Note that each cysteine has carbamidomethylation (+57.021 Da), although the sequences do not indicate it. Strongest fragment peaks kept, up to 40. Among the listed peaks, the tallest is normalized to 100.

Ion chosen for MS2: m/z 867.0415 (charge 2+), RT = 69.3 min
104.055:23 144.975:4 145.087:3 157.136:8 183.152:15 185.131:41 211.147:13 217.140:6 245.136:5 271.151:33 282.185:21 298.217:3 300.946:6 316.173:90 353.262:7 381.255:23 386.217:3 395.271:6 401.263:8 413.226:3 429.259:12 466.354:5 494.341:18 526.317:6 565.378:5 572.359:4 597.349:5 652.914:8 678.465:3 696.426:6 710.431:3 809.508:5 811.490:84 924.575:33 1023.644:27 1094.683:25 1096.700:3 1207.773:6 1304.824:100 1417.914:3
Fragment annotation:
104.055,imm. M
157.136,a2
183.152,internal LP-CO
185.131,b2
211.147,internal LP
217.140,internal LM-CO
245.136,internal LM
282.185,internal PIA
316.173,b3
381.255,internal PIAV
395.271,internal LPIA
401.263,a4
429.259,b4
494.341,internal PIAVL
526.317,b5
572.359,y5
652.914,y13^2
710.431,b7
809.508,b8
811.490,y8
924.575,y9
1023.644,y10
1094.683,y11
1207.773,y12
1304.824,y13
1417.914,y14
Sequences that fit:
  ALMLPIAVLPAAGLLNR: firm, 99%
Chemical formula: C80H141N21O19S | Precursor mass error: +14.5 ppm | Share of listed intensity explained: 87% | Backbone bonds with an ion: 9 of 16 | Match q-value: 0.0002 | Observed mass: 1732.068 Da

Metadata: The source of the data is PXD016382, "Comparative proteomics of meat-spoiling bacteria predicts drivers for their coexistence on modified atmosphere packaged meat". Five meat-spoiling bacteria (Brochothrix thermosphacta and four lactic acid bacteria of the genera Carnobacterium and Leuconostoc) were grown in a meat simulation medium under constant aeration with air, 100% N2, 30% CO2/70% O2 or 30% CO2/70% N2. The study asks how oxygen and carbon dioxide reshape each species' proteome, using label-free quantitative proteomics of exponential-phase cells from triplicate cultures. Conditions of this sample: material: bacterial cells; medium: meat simulation medium; time: exponential growth phase. The peptides come from proteins digested with trypsin. For these measurements the instrument was Q Exactive HF-X and fragmentation was done by HCD.